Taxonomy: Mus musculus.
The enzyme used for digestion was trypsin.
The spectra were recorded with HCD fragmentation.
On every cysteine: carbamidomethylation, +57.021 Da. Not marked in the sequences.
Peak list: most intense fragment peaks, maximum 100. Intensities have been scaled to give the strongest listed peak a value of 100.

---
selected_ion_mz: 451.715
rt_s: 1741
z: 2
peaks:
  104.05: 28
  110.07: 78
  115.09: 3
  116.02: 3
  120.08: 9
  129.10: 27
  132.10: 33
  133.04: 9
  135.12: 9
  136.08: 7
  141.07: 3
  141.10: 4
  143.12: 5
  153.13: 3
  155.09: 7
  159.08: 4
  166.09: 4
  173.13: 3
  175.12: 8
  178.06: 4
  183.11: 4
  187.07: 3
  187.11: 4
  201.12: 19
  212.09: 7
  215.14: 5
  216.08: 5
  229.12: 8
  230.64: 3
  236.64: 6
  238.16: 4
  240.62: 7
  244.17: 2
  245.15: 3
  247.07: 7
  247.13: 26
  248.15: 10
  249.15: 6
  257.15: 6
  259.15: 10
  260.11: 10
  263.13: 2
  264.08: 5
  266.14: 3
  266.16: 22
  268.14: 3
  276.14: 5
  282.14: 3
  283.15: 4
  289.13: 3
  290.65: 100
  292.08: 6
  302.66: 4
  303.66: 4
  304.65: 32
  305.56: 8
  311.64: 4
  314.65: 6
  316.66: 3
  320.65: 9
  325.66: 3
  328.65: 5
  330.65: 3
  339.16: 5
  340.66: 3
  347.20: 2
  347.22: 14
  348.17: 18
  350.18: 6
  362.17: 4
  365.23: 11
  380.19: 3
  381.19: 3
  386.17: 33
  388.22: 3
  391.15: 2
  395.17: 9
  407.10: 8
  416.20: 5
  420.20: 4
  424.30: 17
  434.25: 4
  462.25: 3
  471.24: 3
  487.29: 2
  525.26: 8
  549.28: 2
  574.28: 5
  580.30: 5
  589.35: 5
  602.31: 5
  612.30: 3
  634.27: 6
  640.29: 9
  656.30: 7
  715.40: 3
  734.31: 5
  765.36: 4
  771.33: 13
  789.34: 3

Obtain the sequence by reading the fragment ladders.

Charge 2+ and m/z 451.715 put the neutral mass of the precursor at 901.415 Da.

Start at 19.018 (water plus a proton) and follow the y series from the C-terminus:
y1 132.10: +113.08 = L/I
y2 247.13: +115.03 = D
y? 765.36: +518.23 = a gap, not read here
What remains between the final y ion and the whole peptide (MH+)? 137.06 = H

b ladder, read from the N-terminal end, beginning with a proton (1.007):
b2 266.16: +265.15 = tentatively H + K, order unknown
b3 365.23: +99.07 = V
b4 525.26: +160.03 = C(+57.02)
b5 656.30: +131.04 = M
b6 771.33: +115.03 = D
MH+ less water exceeds the last b ion by 113.08, corresponding to L/I

Across the two ladders, b 266.16 to the complement of y 765.36: 128.09 = K

Peptide matched to the spectrum: HKVCMDL, computed mass 901.415 Da. The ladders do not distinguish L from I.

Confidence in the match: 0.98
Peak labels:
110.07,H immonium
386.17,b6++
132.10,y1
104.05,M immonium
247.13,y2
266.16,b2
347.22,b3-H2O
771.33,b6
365.23,b3
248.15,b2-H2O
133.04,C(cam) immonium
525.26,b4
407.10,internal-CMD
229.12,y2-H2O
656.30,b5
328.65,b5++
765.36,y6
263.13,b4++
391.15,internal-VCM